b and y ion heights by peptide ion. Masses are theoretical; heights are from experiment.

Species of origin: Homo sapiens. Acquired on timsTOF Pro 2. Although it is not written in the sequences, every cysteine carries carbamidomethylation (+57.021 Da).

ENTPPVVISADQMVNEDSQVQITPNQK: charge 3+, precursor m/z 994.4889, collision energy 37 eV
- 244.093 | 740 b2
- 275.171 | 689 y2
- 345.140 | 459 b3
- 389.214 | 553 y3
- 486.267 | 992 y4
- 587.315 | 1000 y5
- 629.325 | 809 y11^2
- 638.314 | 506 b6
- 700.399 | 472 y6
- 737.383 | 336 b7
- 800.402 | 430 y14^2
- 828.457 | 668 y7
- 850.467 | 702 b8
- 927.526 | 345 y8
- 937.499 | 272 b9
- 1055.584 | 375 y9
- 1066.500 | 426 y19^2
- 1172.576 | 710 y21^2
- 1251.622 | 387 b12
- 1257.643 | 268 y11
- 1319.163 | 621 y24^2
- 1382.662 | 243 b13
- 1481.730 | 370 b14

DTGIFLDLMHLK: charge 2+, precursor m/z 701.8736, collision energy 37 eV
- 217.082 | 731 b2
- 274.103 | 599 b3
- 387.187 | 1000 b4
- 397.256 | 379 y3
- 528.296 | 687 y4
- 534.256 | 308 b5
- 641.380 | 498 y5
- 756.407 | 273 y6
- 869.491 | 595 y7
- 1006.491 | 357 b9
- 1016.560 | 489 y8
- 1129.644 | 485 y9
- 1186.665 | 375 y10

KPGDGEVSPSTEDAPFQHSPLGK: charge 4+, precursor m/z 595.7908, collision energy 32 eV
- 434.214 | 256 b9^2
- 501.303 | 1000 y5
- 505.775 | 105 y9^2
- 541.293 | 155 y10^2
- 584.267 | 357 b6
- 592.775 | 107 b12^2
- 598.807 | 168 y11^2
- 638.362 | 144 y6
- 663.328 | 371 y12^2
- 683.336 | 205 b7
- 734.334 | 165 b15^2
- 757.368 | 229 y14^2
- 766.421 | 193 y7
- 770.368 | 218 b8
- 805.894 | 269 y15^2
- 871.897 | 182 b17^2
- 954.453 | 151 b10
- 1010.542 | 159 y9
- 1325.648 | 92 y12

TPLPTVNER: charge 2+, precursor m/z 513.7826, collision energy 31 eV
- 304.162 | 178 y2
- 312.192 | 258 b3
- 418.204 | 163 y3
- 510.292 | 78 b5
- 517.273 | 248 y4
- 618.321 | 398 y5
- 715.373 | 1000 y6
- 723.404 | 235 b7
- 828.457 | 216 y7
- 852.446 | 67 b8
- 925.510 | 198 y8

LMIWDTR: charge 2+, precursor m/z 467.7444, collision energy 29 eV
- 245.132 | 428 b2
- 276.167 | 864 y2
- 391.194 | 471 y3
- 577.273 | 896 y4
- 690.357 | 1000 y5
- 821.397 | 273 y6

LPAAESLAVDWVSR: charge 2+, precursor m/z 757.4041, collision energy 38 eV
- 282.181 | 704 b3
- 482.261 | 407 b5
- 547.299 | 1000 y4
- 569.293 | 635 b6
- 662.326 | 698 y5
- 682.377 | 381 b7
- 753.414 | 878 b8
- 832.431 | 466 y7
- 967.509 | 513 b10
- 1161.590 | 698 y10
- 1232.627 | 275 y11

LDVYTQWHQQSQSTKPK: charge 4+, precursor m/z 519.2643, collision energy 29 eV
- 229.118 | 708 b2
- 244.166 | 417 y2
- 328.187 | 620 b3
- 372.261 | 345 y3
- 452.248 | 532 y8^2
- 491.250 | 193 b4
- 516.278 | 505 y9^2
- 560.340 | 802 y5
- 584.807 | 441 y10^2
- 677.847 | 524 y11^2
- 688.399 | 436 y6
- 720.356 | 340 b6
- 741.876 | 412 y12^2
- 775.431 | 401 y7
- 792.400 | 1000 y13^2
- 873.932 | 358 y14^2
- 903.489 | 96 y8
- 1031.548 | 420 y9
- 1168.607 | 230 y10

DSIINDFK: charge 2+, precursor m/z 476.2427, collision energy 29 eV
- 203.066 | 193 b2
- 294.181 | 347 y2
- 316.150 | 371 b3
- 409.208 | 184 y3
- 429.234 | 164 b4
- 523.251 | 336 y4
- 636.335 | 1000 y5
- 658.304 | 122 b6
- 749.419 | 479 y6
- 805.373 | 207 b7
- 836.451 | 155 y7

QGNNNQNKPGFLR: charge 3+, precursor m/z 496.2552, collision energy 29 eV
- 288.203 | 469 y2
- 295.176 | 382 y5^2
- 359.224 | 604 y6^2
- 416.245 | 635 y7^2
- 492.293 | 589 y4
- 498.236 | 161 b9^2
- 537.296 | 609 y9^2
- 589.346 | 1000 y5
- 594.318 | 405 y10^2
- 651.339 | 270 y11^2
- 656.823 | 388 b12^2
- 679.850 | 388 y12^2
- 717.441 | 78 y6
- 770.318 | 517 b7
- 831.484 | 195 y7
- 959.542 | 339 y8

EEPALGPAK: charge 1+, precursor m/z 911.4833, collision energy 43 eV
- 259.092 | 290 b2
- 356.145 | 290 b3
- 427.182 | 250 b4
- 485.308 | 485 y5
- 597.288 | 208 b6
- 653.398 | 1000 y7
- 694.341 | 173 b7
- 765.378 | 794 b8
- 782.441 | 564 y8

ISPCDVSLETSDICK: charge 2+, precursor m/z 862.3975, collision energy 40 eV
- 307.143 | 705 y2
- 420.228 | 357 y3
- 458.207 | 829 b4
- 622.286 | 534 y5
- 672.302 | 1000 b6
- 723.334 | 181 y6
- 759.334 | 730 b7
- 852.377 | 394 y7
- 872.418 | 746 b8
- 965.461 | 705 y8
- 1001.461 | 705 b9
- 1052.493 | 700 y9
- 1151.561 | 570 y10
- 1266.588 | 244 y11
- 1304.568 | 425 b12